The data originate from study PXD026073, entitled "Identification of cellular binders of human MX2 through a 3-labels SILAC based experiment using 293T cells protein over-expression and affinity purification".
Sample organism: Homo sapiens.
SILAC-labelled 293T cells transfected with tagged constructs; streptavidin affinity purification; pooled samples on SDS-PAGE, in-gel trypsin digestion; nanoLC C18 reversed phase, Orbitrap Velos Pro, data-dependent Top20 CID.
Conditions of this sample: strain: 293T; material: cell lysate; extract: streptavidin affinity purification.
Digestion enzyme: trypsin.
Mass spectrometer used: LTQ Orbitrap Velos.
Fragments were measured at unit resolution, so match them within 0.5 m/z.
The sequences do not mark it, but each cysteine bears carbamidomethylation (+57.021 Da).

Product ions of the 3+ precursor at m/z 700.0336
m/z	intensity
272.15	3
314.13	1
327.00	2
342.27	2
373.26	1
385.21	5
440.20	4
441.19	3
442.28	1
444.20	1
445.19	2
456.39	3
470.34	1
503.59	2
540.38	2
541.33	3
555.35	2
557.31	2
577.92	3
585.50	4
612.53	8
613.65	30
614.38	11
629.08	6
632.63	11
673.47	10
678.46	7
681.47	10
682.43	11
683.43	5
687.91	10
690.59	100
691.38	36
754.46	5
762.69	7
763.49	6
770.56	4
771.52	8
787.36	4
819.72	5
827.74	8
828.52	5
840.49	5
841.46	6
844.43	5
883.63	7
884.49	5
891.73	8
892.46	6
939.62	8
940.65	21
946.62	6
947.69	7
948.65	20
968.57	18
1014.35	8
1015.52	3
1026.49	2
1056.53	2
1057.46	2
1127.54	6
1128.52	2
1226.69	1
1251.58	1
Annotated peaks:
373.26	y3
678.46	y5
841.46	y6
1057.46	y8
771.52	y12 2+
891.73	y14 2+
948.65	y15 2+
632.63	y15 3+
1014.35	y16 2+
444.20	b4
557.31	b5
754.46	b13 2+
939.62	y15-H2O 2+
540.38	b5-NH3
Best hit: AMLQLLQDKDTYSW(diox)LLK (85%); anything else (15%)
Molecular formula: C95H152N22O29S
Calculated mass: 2097.0816 Da
Precursor error: -1.3 ppm
Explained intensity: 18%
Organism: Homo sapiens